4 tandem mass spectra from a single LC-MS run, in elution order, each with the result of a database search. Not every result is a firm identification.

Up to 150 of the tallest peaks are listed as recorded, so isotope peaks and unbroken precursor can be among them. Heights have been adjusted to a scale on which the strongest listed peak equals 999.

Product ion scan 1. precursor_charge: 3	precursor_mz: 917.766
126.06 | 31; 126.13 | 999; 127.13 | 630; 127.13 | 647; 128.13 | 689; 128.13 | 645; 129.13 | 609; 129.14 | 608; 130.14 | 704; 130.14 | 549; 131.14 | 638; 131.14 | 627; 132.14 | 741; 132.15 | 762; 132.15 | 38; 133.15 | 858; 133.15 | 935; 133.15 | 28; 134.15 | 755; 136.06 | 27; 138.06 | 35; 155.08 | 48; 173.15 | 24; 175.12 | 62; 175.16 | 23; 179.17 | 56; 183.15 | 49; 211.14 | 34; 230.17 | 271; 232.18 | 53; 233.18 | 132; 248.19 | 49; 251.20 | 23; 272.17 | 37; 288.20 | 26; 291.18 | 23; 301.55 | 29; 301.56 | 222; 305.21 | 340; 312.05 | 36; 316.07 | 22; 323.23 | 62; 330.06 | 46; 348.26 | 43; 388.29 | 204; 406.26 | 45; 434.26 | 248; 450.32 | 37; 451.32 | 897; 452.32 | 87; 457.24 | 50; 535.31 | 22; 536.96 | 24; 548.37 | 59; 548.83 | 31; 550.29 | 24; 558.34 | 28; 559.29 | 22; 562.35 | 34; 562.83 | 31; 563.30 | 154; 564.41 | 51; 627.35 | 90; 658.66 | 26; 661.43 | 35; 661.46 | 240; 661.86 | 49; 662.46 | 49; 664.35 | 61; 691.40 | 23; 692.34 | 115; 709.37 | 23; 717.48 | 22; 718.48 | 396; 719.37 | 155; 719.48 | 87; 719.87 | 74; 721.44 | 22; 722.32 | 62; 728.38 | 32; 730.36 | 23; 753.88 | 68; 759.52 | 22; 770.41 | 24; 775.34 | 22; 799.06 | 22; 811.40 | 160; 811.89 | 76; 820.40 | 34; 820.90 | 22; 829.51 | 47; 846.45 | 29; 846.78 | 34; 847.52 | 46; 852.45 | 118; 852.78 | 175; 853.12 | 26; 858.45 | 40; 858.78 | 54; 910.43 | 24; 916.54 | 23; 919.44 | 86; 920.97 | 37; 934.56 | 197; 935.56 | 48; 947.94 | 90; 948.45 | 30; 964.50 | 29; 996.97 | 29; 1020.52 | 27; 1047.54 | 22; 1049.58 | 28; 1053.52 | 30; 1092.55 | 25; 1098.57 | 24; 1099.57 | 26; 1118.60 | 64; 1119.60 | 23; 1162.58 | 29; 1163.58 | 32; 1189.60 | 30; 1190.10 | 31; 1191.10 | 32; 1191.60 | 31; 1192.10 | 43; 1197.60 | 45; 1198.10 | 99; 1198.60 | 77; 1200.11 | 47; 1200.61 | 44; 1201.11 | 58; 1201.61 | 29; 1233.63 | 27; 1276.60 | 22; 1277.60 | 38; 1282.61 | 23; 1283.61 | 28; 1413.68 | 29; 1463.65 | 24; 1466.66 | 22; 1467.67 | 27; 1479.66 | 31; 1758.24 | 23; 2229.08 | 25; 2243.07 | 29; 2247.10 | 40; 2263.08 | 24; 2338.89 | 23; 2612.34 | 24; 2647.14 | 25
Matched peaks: 451.32 y(1); 564.41 y(2); 661.46 y(3); 718.48 y(4); 847.52 y(5); 934.56 y(6); 1049.58 y(7); 434.26 b(1); 563.30 b(2); 692.34 b(3); 562.83 b(4)++; 627.35 b(5)++; 829.51 y(5)-H2O; 1118.60 y(8)-H3PO4; 1233.63 y(9)-H3PO4; 661.86 b(6)-H3PO4++; 719.37 b(7)-H3PO4++; 406.26 a(1); 535.31 a(2); 664.35 a(3); 155.08 int(GP); 183.15 int(PI-CO); 211.14 int(PI); 562.35 int(EK(+304.21)); 691.40 int(EEK(+304.21)); 305.21 intact tag; 126.13 reporter; 127.13 reporter; 127.13 reporter; 128.13 reporter; 128.13 reporter; 129.13 reporter; 129.14 reporter; 130.14 reporter; 130.14 reporter; 131.14 reporter; 131.14 reporter; 132.14 reporter; 132.15 reporter; 132.15 reporter; 133.15 reporter; 133.15 reporter; 133.15 reporter; 134.15 reporter; 452.32 y(1) iso1; 662.46 y(3) iso1; 719.48 y(4) iso1; 719.87 b(7)-H3PO4++ iso1; 935.56 y(6) iso1; 1119.60 y(8)-H3PO4 iso1
Leading candidate: (+304.21)-EEEK(+304.21)ES(+79.97)DS(+79.97)DSEGPIK(+304.21)
P(correct): 98%

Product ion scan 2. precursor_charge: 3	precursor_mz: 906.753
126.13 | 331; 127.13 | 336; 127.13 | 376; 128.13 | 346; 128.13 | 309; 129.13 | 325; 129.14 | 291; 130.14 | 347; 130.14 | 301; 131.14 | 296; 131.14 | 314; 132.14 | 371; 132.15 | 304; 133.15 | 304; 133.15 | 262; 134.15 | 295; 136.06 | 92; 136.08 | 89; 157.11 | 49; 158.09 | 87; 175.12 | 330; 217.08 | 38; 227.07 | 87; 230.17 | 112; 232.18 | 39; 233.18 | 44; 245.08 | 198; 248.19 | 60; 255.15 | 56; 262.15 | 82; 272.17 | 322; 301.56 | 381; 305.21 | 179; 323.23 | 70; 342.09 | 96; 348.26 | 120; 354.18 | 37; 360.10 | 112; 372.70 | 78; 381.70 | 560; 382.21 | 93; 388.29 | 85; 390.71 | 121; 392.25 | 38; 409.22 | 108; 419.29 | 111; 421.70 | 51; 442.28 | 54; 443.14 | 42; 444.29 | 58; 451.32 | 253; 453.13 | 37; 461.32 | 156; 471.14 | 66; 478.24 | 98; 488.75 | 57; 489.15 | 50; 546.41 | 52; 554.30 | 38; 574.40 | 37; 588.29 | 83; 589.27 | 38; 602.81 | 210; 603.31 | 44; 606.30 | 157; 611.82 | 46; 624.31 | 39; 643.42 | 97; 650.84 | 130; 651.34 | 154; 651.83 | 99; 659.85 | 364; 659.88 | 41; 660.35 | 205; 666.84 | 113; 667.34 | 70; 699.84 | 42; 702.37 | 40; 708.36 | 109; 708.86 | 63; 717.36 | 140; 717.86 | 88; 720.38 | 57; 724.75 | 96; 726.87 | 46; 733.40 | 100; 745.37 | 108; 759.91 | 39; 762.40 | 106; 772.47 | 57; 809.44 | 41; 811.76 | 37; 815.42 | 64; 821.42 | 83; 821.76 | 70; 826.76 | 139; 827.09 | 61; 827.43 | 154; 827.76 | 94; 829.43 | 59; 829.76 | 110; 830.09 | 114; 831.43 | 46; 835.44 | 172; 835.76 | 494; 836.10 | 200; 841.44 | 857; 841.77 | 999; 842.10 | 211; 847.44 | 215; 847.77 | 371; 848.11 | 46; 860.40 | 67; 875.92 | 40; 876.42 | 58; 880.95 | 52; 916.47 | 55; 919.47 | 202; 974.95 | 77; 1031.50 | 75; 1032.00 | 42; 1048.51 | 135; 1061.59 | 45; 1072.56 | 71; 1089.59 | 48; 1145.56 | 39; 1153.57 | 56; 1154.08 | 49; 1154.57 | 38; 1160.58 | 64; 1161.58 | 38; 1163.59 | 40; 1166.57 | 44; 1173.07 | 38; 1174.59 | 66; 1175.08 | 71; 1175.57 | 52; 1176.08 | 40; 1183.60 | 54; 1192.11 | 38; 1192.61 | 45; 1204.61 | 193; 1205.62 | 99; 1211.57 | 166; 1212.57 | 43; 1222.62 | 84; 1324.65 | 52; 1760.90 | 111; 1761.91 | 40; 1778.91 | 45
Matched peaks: 175.12 y(1); 262.15 y(2); 409.22 y(3); 461.32 b(1); 574.40 b(2); 157.11 y(1)-H2O; 158.09 y(1)-NH3; 478.24 y(4)-H3PO4; 606.30 y(5)-H3PO4; 762.40 y(6)-H3PO4; 381.70 y(6)-H3PO4++; 488.75 y(8)-H3PO4++; 659.85 y(11)-H3PO4++; 699.84 y(11)-H2O++; 875.92 y(15)-H3PO4++; 643.42 b(3)-H3PO4; 772.47 b(4)-H3PO4; 1089.59 b(7)-H3PO4; 1204.61 b(8)-H3PO4; 602.81 b(8)-H3PO4++; 666.84 b(9)-H3PO4++; 717.36 b(10)-H3PO4++; 1760.90 b(13)-H3PO4; 880.95 b(13)-H3PO4++; 546.41 a(2); 305.21 intact tag; 126.13 reporter; 127.13 reporter; 127.13 reporter; 128.13 reporter; 128.13 reporter; 129.13 reporter; 129.14 reporter; 130.14 reporter; 130.14 reporter; 131.14 reporter; 131.14 reporter; 132.14 reporter; 132.15 reporter; 133.15 reporter; 133.15 reporter; 134.15 reporter; 382.21 y(6)-H3PO4++ iso1; 603.31 b(8)-H3PO4++ iso1; 660.35 y(11)-H3PO4++ iso1; 667.34 b(9)-H3PO4++ iso1; 717.86 b(10)-H3PO4++ iso1; 876.42 y(15)-H3PO4++ iso1; 1205.62 b(8)-H3PO4 iso1; 1761.91 b(13)-H3PO4 iso1
Leading candidate: (+304.21)-RIS(+79.97)ETSEDQTLVDRQS(+79.97)FSR
P(correct): 80%
Not ruled out: (+304.21)-RISET(+79.97)SEDQTLVDRQS(+79.97)FSR (prob. 5%); (+304.21)-RISETS(+79.97)EDQTLVDRQS(+79.97)FSR (prob. 5%)
The fragments leave the site open.

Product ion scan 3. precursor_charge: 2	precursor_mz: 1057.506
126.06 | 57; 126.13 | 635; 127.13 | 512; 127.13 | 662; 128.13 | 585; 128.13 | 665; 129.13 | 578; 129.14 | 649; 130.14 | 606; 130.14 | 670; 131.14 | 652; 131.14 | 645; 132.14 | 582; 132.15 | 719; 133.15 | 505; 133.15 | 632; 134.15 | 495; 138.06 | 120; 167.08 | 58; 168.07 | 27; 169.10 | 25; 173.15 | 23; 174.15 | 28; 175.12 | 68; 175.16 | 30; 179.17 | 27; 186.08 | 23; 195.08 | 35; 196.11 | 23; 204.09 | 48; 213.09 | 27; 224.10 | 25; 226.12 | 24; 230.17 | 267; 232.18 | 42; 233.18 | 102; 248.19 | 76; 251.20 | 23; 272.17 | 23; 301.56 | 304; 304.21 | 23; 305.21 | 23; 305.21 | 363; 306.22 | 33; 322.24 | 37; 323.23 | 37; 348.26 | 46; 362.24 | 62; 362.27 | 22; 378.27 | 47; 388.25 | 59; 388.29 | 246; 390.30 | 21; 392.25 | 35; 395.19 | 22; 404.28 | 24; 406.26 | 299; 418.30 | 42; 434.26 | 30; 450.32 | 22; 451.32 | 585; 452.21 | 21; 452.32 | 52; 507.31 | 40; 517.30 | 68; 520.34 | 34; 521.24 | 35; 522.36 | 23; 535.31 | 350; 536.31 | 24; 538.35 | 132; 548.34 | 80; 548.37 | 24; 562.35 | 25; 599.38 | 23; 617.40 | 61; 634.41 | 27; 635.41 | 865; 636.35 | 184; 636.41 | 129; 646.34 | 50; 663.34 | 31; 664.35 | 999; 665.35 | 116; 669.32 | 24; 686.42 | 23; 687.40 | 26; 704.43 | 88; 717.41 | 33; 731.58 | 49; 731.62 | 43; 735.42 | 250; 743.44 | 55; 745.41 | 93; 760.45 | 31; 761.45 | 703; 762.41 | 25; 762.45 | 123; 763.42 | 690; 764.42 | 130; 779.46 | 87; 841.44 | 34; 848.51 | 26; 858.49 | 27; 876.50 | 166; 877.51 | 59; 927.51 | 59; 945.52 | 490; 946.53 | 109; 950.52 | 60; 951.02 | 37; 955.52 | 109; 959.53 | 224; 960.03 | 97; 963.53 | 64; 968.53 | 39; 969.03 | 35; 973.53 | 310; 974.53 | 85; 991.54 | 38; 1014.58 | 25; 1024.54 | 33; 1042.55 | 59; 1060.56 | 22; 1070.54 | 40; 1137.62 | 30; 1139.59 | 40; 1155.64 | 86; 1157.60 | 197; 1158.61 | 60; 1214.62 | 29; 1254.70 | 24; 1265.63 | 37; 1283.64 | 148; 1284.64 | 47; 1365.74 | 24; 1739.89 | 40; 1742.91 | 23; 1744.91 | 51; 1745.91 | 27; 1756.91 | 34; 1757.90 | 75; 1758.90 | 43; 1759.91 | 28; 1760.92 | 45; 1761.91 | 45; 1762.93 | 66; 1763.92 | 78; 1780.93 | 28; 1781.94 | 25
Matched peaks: 451.32 y(1); 538.35 y(2); 635.41 y(3); 406.26 b(1); 535.31 b(2); 664.35 b(3); 763.42 b(4); 876.50 b(5); 520.34 y(2)-H2O; 617.40 y(3)-H2O; 704.43 y(4)-H3PO4; 761.45 y(5)-H3PO4; 973.53 y(7)-H3PO4; 517.30 b(2)-H2O; 646.34 b(3)-H2O; 745.41 b(4)-H2O; 858.49 b(5)-H2O; 945.52 b(6)-H3PO4; 1157.60 b(8)-H3PO4; 1214.62 b(9)-H3PO4; 378.27 a(1); 507.31 a(2); 636.35 a(3); 735.42 a(4); 848.51 a(5); 213.09 int(PD); 305.21 intact tag; 126.13 reporter; 127.13 reporter; 127.13 reporter; 128.13 reporter; 128.13 reporter; 129.13 reporter; 129.14 reporter; 130.14 reporter; 130.14 reporter; 131.14 reporter; 131.14 reporter; 132.14 reporter; 132.15 reporter; 133.15 reporter; 133.15 reporter; 134.15 reporter; 306.22 intact tag iso1; 452.32 y(1) iso1; 536.31 b(2) iso1; 636.41 y(3) iso1; 665.35 b(3) iso1; 762.45 y(5)-H3PO4 iso1; 764.42 b(4) iso1; 877.51 b(5) iso1; 946.53 b(6)-H3PO4 iso1; 974.53 y(7)-H3PO4 iso1; 1158.61 b(8)-H3PO4 iso1
Leading candidate: (+304.21)-TEEVLS(+79.97)PDGS(+79.97)PSK(+304.21)
P(correct): 99%

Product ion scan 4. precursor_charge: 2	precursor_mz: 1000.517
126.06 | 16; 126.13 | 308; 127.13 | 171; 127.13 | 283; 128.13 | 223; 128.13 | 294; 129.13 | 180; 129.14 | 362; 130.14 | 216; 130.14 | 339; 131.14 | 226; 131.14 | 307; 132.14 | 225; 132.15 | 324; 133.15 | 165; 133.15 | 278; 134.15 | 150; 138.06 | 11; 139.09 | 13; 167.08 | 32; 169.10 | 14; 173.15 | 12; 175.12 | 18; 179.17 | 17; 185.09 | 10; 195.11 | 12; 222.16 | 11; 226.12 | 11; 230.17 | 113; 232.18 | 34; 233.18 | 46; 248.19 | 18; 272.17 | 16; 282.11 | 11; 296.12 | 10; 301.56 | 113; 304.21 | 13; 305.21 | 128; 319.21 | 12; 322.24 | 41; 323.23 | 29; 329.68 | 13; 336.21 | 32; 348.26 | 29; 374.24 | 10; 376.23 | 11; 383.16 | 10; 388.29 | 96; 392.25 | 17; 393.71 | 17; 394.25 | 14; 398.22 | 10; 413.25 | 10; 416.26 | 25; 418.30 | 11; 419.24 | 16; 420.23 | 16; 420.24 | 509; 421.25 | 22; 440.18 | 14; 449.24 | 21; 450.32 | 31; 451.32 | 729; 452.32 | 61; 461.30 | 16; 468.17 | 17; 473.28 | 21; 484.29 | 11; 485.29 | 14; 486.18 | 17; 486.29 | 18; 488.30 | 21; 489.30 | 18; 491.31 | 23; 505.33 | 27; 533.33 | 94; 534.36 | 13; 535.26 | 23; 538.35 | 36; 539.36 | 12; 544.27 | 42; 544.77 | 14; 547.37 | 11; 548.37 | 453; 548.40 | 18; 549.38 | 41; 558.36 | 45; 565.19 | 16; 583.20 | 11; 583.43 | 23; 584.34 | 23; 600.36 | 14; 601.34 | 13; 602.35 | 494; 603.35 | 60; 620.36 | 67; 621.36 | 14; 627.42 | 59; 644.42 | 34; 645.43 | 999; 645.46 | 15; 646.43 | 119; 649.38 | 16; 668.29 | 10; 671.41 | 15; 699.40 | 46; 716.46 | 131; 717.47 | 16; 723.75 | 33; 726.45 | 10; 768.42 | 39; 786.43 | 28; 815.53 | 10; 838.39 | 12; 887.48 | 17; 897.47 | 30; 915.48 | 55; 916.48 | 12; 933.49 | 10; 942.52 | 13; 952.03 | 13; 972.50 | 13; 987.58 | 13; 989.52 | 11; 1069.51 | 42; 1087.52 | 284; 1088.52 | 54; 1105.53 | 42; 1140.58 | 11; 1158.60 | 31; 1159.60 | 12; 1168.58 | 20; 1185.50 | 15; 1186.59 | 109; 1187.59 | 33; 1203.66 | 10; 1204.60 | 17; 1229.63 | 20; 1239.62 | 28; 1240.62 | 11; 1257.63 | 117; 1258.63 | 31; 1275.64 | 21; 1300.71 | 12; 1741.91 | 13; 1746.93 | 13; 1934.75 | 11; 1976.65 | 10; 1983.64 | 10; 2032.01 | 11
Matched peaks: 451.32 y(1); 548.37 y(2); 645.43 y(3); 716.46 y(4); 815.53 y(5); 987.58 y(7); 1203.66 y(9); 1300.71 y(10); 420.24 b(1); 533.33 b(2); 1185.50 b(8); 627.42 y(3)-H2O; 485.29 y(7)-H2O++; 602.35 b(3)-H3PO4; 699.40 b(4)-H3PO4; 786.43 b(5)-H3PO4; 915.48 b(6)-H3PO4; 972.50 b(7)-H3PO4; 1087.52 b(8)-H3PO4; 1186.59 b(9)-H3PO4; 1257.63 b(10)-H3PO4; 392.25 a(1); 505.33 a(2); 167.08 int(PS-H2O); 169.10 int(AP); 185.09 int(PS); 195.11 int(PP); 486.18 int(PSEGD); 305.21 intact tag; 126.13 reporter; 127.13 reporter; 127.13 reporter; 128.13 reporter; 128.13 reporter; 129.13 reporter; 129.14 reporter; 130.14 reporter; 130.14 reporter; 131.14 reporter; 131.14 reporter; 132.14 reporter; 132.15 reporter; 133.15 reporter; 133.15 reporter; 134.15 reporter; 421.25 b(1) iso1; 452.32 y(1) iso1; 549.38 y(2) iso1; 603.35 b(3)-H3PO4 iso1; 646.43 y(3) iso1; 717.47 y(4) iso1; 916.48 b(6)-H3PO4 iso1; 1088.52 b(8)-H3PO4 iso1; 1187.59 b(9)-H3PO4 iso1; 1258.63 b(10)-H3PO4 iso1
Leading candidate: (+304.21)-DLS(+79.97)PSEGDVAPPK(+304.21)
P(correct): 90%
Not ruled out: (+304.21)-DLSPS(+79.97)EGDVAPPK(+304.21) (prob. 5%)
The fragments leave the site open.

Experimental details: The sample was obtained from Mus musculus. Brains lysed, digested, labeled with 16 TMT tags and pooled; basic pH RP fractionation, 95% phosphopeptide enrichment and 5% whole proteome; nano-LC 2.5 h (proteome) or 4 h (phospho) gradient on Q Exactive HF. Digestion protease: trypsin. Mass spectrometer Q Exactive HF, fragmentation HCD.